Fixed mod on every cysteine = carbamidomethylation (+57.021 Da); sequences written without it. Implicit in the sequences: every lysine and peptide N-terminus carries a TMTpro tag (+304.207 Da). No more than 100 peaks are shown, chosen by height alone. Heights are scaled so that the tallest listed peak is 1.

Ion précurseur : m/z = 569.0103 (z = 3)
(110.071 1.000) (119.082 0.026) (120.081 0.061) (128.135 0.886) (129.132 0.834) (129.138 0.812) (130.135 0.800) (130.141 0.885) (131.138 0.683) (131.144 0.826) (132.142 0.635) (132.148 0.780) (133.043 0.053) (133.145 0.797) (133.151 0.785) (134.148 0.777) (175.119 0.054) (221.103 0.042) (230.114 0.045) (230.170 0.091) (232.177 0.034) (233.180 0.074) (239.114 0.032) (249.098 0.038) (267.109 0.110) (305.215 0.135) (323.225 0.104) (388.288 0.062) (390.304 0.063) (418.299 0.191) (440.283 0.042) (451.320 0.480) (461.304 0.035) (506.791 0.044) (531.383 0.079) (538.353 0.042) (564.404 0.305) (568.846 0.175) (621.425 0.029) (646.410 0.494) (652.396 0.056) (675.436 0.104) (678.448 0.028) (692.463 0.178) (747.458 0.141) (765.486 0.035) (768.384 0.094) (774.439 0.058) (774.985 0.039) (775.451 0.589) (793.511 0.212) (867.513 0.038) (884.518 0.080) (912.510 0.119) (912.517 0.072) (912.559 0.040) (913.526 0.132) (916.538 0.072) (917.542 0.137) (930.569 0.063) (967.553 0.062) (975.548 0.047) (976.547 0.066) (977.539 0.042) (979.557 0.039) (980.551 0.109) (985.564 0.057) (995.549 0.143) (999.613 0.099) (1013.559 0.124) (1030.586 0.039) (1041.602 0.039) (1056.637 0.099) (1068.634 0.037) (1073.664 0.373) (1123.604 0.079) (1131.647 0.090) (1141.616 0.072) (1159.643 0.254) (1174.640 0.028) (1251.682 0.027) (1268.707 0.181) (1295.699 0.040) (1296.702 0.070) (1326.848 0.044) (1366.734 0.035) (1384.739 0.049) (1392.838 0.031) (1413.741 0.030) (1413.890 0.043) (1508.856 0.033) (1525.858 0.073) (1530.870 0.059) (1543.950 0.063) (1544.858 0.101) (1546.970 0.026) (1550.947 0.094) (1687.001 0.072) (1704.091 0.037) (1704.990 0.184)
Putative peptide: LIDEHTQLK, 99%
Molecular formula: C64[13C]14H131N15[15N]4O22; Theoretical neutral mass: 1704.0067 Da; Share of listed intensity explained: 77%; Cleavages seen: 8 of 8; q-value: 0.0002; Protein match: Kalirin (Kalrn, P97924); Residues: 208-216; Organism: Rattus norvegicus; Observed mass: 1704.009 Da
Peak labels: y1 (451.32) | y2 (564.40) | y3 (692.46) | y4 (793.51) | y5 (930.57) | y7 (1174.64) | b1 (418.30) | b2 (531.38) | b3 (646.41) | b4 (775.45) | b5 (912.51) | b6 (1013.56) | b7 (1141.62) | y3-NH3 (675.44) | y5-H2O (912.56) | y6-H2O (1041.60) | b6-H2O (995.55) | b7-H2O (1123.60) | a1 (390.30) | a4 (747.46) | a5 (884.52) | a6 (985.56) | internal HT-H2O (221.10) | internal TQ (230.11) | internal HT (239.11) | internal EH-H2O (249.10) | internal EH (267.11) | imm H (110.07) | intact tag (305.22) | tag reporter (128.14) | tag reporter (129.13) | tag reporter (129.14) | tag reporter (130.14) | tag reporter (130.14) | tag reporter (131.14) | tag reporter (131.14) | tag reporter (132.14) | tag reporter (132.15) | tag reporter (133.15) | tag reporter (133.15) | tag reporter (134.15)

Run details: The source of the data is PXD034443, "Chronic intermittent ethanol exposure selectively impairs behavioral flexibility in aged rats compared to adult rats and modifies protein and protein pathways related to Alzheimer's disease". Species: Rattus norvegicus. Sample conditions: material: hippocampus; time: aged (70 weeks old at start); tmt mix: ethanol gavage and water gavage rats; fraction: 4. Digest: trypsin. Acquisition was done on Q Exactive HF.